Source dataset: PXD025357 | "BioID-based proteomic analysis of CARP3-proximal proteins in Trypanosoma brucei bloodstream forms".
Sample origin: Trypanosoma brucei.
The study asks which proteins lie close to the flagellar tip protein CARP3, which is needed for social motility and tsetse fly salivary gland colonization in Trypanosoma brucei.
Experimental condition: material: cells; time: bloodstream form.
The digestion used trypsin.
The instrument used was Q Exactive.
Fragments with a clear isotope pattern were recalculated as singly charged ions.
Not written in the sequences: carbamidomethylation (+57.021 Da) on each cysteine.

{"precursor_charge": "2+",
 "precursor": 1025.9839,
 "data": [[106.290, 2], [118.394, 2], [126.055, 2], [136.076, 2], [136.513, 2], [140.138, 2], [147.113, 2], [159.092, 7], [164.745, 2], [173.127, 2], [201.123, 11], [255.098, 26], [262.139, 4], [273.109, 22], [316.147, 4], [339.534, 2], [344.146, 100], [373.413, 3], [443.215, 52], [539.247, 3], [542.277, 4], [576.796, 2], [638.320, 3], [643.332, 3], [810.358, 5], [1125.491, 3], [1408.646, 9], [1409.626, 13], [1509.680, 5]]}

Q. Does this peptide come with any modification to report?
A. Modified: yes (acetylation on the N-terminus).

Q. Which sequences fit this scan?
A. [Acetyl]-TEAVVTPWSVEGDVNYDK, probability 0.99

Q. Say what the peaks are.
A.
m/z 147.113: y1
m/z 262.139: y2
m/z 539.247: y4
m/z 638.320: y5
m/z 810.358: y7
m/z 1125.491: y10
m/z 1408.646: y12
m/z 1509.680: y13
m/z 273.109: b2
m/z 344.146: b3
m/z 443.215: b4
m/z 542.277: b5
m/z 643.332: b6
m/z 255.098: b2-H2O
m/z 316.147: a3
m/z 173.127: int. VT-CO
m/z 201.123: int. VT
m/z 136.076: imm Y
m/z 159.092: imm W